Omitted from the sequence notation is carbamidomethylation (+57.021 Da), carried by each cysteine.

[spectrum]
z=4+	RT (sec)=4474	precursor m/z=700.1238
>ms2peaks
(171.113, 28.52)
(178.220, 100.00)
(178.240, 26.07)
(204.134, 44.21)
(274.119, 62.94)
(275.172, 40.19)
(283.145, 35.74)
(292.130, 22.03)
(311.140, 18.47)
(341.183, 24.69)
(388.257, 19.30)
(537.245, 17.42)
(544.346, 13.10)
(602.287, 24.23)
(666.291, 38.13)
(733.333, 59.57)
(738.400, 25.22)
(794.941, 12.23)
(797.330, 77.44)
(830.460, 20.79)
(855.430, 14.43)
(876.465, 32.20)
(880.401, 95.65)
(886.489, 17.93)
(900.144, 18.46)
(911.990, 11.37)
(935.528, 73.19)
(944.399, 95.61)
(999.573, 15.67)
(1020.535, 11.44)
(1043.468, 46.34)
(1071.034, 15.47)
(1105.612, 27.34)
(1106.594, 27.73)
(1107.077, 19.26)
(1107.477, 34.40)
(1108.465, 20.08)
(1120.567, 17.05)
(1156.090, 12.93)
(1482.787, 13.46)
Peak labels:
935.528 → y18^2
204.134 → y2
275.172 → y3
876.465 → y25^3
171.113 → b2
1105.612 → y21^2
738.400 → y14^2
341.183 → internal PDK
830.460 → y16^2
388.257 → y4
900.144 → y26^3
1120.567 → b11-H2O
999.573 → y19^2
544.346 → y6
1156.090 → b22^2
794.941 → y15^2
1020.535 → y10
Top candidate: VASSENPDKPIALAVERPTYDGVIAGK [99%]
PTMs: none | Elemental formula: C123H201N33O41 | Calculated monoisotopic mass: 2796.4658 Da | Precursor mass error: +0.1 ppm | Explained intensity: 33% | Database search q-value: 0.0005 | Residues whose order the peaks leave open: S3-N6, P7-D8, P10-I11, A14-R17, P18-D21, G26-K27

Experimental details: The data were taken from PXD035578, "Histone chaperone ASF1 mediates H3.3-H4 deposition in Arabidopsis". Organism of origin: Arabidopsis thaliana. Experimental condition: strain: Col-0; method: IP-MS, 140 min gradient, Orbitrap. For digestion, trypsin was used. Fragmented by HCD.